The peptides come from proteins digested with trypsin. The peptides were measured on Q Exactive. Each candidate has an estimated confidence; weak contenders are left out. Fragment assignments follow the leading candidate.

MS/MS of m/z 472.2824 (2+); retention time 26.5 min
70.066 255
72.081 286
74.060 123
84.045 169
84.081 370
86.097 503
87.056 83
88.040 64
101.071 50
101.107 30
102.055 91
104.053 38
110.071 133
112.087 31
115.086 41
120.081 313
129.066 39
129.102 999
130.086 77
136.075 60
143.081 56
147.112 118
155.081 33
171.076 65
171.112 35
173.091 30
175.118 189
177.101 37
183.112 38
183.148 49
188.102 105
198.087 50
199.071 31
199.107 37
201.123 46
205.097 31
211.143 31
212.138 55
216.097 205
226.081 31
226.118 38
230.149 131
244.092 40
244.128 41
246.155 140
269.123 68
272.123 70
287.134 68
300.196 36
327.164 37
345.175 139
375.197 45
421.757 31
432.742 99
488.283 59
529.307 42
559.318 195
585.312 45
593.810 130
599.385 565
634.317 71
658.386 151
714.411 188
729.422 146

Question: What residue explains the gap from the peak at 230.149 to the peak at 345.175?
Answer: The difference is 115.026, which corresponds to aspartate (D), residue mass 115.027.

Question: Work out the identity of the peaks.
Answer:
175.118: y1
599.385: y5
300.196: y5^2
714.411: y6
421.757: y7^2
230.149: b2
345.175: b3
212.138: b2-H2O
327.164: b3-H2O
74.060: a1
70.066: P immonium
84.081: K-NH3 immonium
86.097: L/I immonium
88.040: D immonium
101.107: K immonium
112.087: R-NH3 immonium

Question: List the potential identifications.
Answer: TKDPLLTR (confidence 99%)

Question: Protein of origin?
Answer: Complement C3-like (LOC115582874, A0A671YQN5), residues 429 to 436; the same sequence is also encoded elsewhere (other genes: 2).

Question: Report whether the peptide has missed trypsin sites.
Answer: 1, namely after K2.